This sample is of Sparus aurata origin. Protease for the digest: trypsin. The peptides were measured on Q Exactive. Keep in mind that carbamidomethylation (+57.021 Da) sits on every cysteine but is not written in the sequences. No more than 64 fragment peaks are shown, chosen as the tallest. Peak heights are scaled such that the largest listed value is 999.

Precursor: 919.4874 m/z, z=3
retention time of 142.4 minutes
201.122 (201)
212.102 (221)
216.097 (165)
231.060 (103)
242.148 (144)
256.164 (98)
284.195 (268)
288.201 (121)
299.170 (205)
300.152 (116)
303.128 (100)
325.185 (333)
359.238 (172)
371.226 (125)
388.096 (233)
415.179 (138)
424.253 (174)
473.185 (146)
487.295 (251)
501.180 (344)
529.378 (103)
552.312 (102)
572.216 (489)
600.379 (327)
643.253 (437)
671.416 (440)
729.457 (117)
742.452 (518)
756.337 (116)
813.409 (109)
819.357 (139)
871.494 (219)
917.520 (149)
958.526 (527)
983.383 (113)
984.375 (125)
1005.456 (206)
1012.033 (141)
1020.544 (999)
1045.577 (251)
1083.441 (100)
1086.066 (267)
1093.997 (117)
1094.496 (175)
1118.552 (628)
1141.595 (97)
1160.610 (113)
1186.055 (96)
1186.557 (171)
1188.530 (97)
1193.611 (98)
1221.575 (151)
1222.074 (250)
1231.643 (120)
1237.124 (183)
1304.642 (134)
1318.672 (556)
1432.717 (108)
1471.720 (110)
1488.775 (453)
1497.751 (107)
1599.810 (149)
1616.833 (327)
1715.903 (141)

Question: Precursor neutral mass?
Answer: 2755.440 Da, where the mass equals 3 times (m/z − 1.00728).

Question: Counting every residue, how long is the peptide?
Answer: Peptide length = 26 residues.

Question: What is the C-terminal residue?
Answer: Lysine, K.

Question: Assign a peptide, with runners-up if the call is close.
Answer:
* GLLSSQMPNLVQGIGTDQGMAEILRK (secure)

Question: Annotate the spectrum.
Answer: 284.195 (b_3), 299.170 (internal QGI), 303.128 (internal SSQ), 325.185 (internal PNL), 371.226 (b_4), 424.253 (internal PNLV), 529.378 (y_4), 552.312 (internal PNLVQ), 729.457 (y_6), 917.520 (y_8), 1012.033 (y_19-NH3^2), 1020.544 (y_19^2), 1045.577 (y_9), 1086.066 (y_20^2), 1160.610 (y_10), 1193.611 (y_22^2), 1237.124 (y_23^2), 1318.672 (y_12), 1488.775 (y_14), 1599.810 (y_15-NH3), 1616.833 (y_15), 1715.903 (y_16)
Probably mixed in: LADDVDLEQVANETHGHVGADLAALCSEAALQAIR (4+), giving 288.201 (y_2), 300.152 (b_3), 359.238 (y_3), 415.179 (b_4), 487.295 (y_4), 600.379 (y_5), 671.416 (y_6), 742.452 (y_7), 871.494 (y_8), 958.526 (y_9), 1118.552 (y_10), 1231.643 (y_11)